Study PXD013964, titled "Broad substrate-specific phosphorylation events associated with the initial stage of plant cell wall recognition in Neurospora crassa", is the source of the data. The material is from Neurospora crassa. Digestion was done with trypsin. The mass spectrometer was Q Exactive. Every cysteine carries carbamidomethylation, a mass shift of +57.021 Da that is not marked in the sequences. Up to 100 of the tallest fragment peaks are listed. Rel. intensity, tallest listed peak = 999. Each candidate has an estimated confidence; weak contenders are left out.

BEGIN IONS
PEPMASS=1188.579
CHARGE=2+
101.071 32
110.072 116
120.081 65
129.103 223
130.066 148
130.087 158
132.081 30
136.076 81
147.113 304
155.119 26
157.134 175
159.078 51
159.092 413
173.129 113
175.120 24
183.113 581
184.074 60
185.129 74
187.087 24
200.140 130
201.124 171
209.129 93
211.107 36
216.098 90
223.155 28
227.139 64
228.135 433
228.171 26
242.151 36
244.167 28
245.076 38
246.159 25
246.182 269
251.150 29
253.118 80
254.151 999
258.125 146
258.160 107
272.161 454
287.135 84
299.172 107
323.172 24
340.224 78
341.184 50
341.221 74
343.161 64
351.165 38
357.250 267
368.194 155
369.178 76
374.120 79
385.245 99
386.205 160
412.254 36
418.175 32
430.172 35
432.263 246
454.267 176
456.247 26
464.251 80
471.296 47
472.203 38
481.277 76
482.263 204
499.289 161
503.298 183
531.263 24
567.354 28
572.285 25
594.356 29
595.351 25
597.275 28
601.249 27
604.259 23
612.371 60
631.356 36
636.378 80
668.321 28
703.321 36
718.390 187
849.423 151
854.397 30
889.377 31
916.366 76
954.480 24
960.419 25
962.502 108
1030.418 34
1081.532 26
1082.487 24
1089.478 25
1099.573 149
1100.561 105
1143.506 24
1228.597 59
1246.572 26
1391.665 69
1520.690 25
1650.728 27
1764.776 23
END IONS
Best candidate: ISAINLDEEYEHLMSQAWVK (secure)
Chemical formula: C106H162N26O34S | Theoretical neutral mass: 2375.1467 Da | Explained intensity: 77% | Bonds covered: 15 of 19 | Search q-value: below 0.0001 | Protein: Protein arg-6, mitochondrial (arg-6, P54898) | Organism: Neurospora crassa | Observed mass: 2375.143 Da | Order not shown by the fragments: I1-S2, D7-E9, Y10-E11
Annotation: 147.113 y(1) +K; 246.182 y(2) +V; 432.263 y(3) +W; 503.298 y(4) +A; 631.356 y(5) +Q; 718.390 y(6) +S; 849.423 y(7) +M; 962.502 y(8) +L; 1099.573 y(9) +H; 1391.665 y(11) +YE; 1764.776 y(14) +DEE; 201.124 b(2) +IS; 272.161 b(3) +A; 385.245 b(4) +I; 499.289 b(5) +N; 612.371 b(6) +L; 129.103 y(1)-H2O; 130.087 y(1)-NH3; 228.171 y(2)-H2O; 183.113 b(2)-H2O; 254.151 b(3)-H2O; 481.277 b(5)-H2O; 482.263 b(5)-NH3; 594.356 b(6)-H2O; 595.351 b(6)-NH3; 173.129 a(2); 244.167 a(3); 357.250 a(4); 471.296 a(5); 157.134 AI-CO internal; 159.078 SA internal; 185.129 AI internal; 200.140 IN-CO internal; 216.098 SQ internal; 223.155 HL-CO internal; 228.135 IN internal; 245.076 DE internal; 251.150 HL internal; 258.125 AW internal; 287.135 SQA internal; 299.172 AIN internal; 341.221 INL internal; 343.161 NLD internal; 374.120 DEE internal; 386.205 SAIN internal; 412.254 AINL internal; 418.175 MSQA internal; 430.172 YEH internal; 456.247 INLD internal; 472.203 NLDE internal; 101.071 imm(Q); 110.072 imm(H); 136.076 imm(Y); 159.092 imm(W)